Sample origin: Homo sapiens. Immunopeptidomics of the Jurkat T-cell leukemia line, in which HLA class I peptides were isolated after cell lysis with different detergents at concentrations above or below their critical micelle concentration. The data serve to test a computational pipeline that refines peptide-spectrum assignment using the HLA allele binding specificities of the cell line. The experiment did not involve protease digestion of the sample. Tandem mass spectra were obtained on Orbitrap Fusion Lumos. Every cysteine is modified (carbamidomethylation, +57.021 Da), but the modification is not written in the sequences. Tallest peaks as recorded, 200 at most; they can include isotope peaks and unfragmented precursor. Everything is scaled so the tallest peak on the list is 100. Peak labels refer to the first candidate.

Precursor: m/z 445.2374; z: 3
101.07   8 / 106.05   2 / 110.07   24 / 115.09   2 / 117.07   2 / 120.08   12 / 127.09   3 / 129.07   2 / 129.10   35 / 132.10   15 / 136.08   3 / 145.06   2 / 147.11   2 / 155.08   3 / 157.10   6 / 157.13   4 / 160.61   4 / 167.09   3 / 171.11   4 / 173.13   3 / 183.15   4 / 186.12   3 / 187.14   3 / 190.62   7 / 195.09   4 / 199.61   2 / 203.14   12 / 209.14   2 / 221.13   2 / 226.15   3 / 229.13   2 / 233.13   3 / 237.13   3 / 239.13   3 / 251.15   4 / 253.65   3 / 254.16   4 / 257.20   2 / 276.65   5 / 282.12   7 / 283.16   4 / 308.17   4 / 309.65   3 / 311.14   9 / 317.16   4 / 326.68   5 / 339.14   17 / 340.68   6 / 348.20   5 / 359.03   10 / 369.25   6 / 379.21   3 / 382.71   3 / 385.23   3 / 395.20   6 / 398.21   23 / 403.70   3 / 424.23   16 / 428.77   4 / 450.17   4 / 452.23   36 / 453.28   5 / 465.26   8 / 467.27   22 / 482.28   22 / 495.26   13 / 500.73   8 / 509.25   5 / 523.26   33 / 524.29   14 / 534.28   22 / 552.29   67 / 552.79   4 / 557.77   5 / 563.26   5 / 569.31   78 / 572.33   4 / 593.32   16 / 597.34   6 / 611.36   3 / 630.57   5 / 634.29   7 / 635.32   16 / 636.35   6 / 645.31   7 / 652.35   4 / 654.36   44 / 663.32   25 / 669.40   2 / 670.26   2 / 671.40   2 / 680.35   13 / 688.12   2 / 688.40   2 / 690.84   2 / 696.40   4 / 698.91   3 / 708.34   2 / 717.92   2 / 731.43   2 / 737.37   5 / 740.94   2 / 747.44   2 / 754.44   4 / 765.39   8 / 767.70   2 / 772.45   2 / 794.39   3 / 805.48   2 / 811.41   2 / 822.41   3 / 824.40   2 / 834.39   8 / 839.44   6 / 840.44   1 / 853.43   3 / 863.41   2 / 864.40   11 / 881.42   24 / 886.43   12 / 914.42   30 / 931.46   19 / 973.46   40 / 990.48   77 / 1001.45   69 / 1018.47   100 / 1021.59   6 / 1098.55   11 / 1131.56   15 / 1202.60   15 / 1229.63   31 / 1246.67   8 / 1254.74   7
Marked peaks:
132.10: y1
203.14: y2
453.28: y4
597.34: y6
654.36: y7
839.44: y9
1246.67: y13
398.21: b4
199.61: b4^2
495.26: b5
552.29: b6
276.65: b6^2
680.35: b7
340.68: b7^2
737.37: b8
824.40: b9
881.42: b10
1018.47: b11
1131.56: b12
1202.60: b13
636.35: y7-18
765.39: y8-17
382.71: y8-18^2
822.41: y9-17
1229.63: y13-17
239.13: b5-18^2
534.28: b6-18
663.32: b7-17
403.70: b9-18^2
863.41: b10-18
864.40: b10-17
1001.45: b11-17
500.73: b11-18^2
557.77: b12-17^2
157.10: a2
467.27: a5
524.29: a6
652.35: a7
853.43: a10
990.48: a11
117.07: int. GS-28
127.09: int. GP-28
145.06: int. GS
155.08: int. GP
167.09: int. GH-28
195.09: int. GH
251.15: int. HL
254.16: int. PR
282.12: int. SGH
308.17: int. GHL
339.14: int. GSGH
379.21: int. GHLA
395.20: int. SGHL
465.26: int. PRGPG
593.32: int. PRGPGQ
101.07: Imm-Q
110.07: Imm-H
840.44: y9 isotope
Top hit: SPRGPGQGSGHLAI
Confidence in the match: high, 99%
Modified residues: none
Precursor mass error: +0.4 ppm
Protein: Arf-GAP with coiled-coil, ANK repeat and PH domain-containing protein 1 (ACAP1, Q15027)
Measured neutral mass: 1332.690 Da
Residues the ladder does not order: P2-G4